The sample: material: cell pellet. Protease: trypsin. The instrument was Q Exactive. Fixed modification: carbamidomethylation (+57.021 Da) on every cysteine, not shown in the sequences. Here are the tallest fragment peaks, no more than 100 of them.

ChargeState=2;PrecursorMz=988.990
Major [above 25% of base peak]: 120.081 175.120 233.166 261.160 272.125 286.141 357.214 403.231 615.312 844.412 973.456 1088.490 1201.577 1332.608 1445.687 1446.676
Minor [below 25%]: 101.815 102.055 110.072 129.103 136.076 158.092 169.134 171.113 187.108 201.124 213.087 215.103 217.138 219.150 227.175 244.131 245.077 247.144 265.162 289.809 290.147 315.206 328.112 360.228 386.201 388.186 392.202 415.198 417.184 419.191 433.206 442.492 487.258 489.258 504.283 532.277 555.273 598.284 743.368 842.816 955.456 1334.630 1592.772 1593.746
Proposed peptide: IGDVFLMLDETQPDIDR
ID confidence: confident
PTMs: none; Calculated monoisotopic mass: 1975.9561 Da; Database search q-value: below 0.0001; Precursor neutral mass: 1975.965 Da; Order not fixed by the main ion series: I1-G2, P13-D14
Peaks accounted for: 102.055 is E immonium, 120.081 is F immonium, 158.092 is y1-NH3, 171.113 is b2, 175.120 is y1, 187.108 is int DV-CO, 213.087 is int PD, 215.103 is int DV, 219.150 is int VF-CO, 233.166 is int FL-CO, 245.077 is int DE, 247.144 is int VF, 261.160 is int FL, 272.125 is int GDV, 286.141 is b3, 290.147 is y2, 360.228 is int VFL, 386.201 is y3-NH3, 392.202 is int FLM, 403.231 is y3, 419.191 is int GDVF, 504.283 is a5, 532.277 is b5, 598.284 is y5-NH3, 615.312 is y5, 743.368 is y6, 844.412 is y7, 955.456 is y8-H2O, 973.456 is y8, 1088.490 is y9, 1201.577 is y10, 1332.608 is y11, 1445.687 is y12, 1592.772 is y13